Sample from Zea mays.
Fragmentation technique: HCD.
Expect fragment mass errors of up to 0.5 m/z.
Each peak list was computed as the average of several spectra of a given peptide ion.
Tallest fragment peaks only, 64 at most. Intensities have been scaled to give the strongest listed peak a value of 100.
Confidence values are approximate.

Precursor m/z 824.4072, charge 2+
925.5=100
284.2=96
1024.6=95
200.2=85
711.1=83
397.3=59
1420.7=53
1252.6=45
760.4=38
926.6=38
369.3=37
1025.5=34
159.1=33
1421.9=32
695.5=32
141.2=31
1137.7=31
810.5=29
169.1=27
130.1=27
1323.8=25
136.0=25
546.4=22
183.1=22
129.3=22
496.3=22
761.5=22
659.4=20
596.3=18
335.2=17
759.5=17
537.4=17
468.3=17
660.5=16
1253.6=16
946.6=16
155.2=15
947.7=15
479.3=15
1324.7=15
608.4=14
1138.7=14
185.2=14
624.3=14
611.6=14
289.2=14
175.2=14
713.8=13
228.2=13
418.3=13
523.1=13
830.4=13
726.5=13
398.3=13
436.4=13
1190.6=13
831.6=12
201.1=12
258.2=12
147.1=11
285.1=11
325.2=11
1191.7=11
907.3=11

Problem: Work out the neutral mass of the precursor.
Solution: 1646.800 Da; that is (m/z − 1.00728) times 2.

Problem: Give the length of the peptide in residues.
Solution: 16 residues long.

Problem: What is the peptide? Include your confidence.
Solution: NLPADLVDDSATTTSK
Confidence in the match: high, 99%

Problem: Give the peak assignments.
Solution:
* 130.1 = y1-NH3
* 147.1 = y1
* 200.2 = a2
* 228.2 = b2
* 325.2 = b3
* 335.2 = y3
* 418.3 = y4-H2O
* 436.4 = y4
* 537.4 = y5
* 608.4 = y6
* 624.3 = b6
* 695.5 = y7
* 711.1 = y14++
* 810.5 = y8
* 925.5 = y9
* 926.6 = y9 isotope
* 1024.6 = y10
* 1025.5 = y10 isotope
* 1137.7 = y11
* 1138.7 = y11 isotope
* 1252.6 = y12
* 1253.6 = y12 isotope
* 1323.8 = y13
* 1324.7 = y13 isotope
* 1420.7 = y14
* 1421.9 = y14 isotope

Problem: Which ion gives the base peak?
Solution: m/z: 925.5 | Ion: y9 | Description: the last 9 residues (DDSATTTSK), charge 1+

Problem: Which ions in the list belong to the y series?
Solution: y1, y3, y4, y5, y6, y7, y8, y9, y10, y11, y12, y13 and y14.

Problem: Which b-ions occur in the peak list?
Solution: b2, b3 and b6.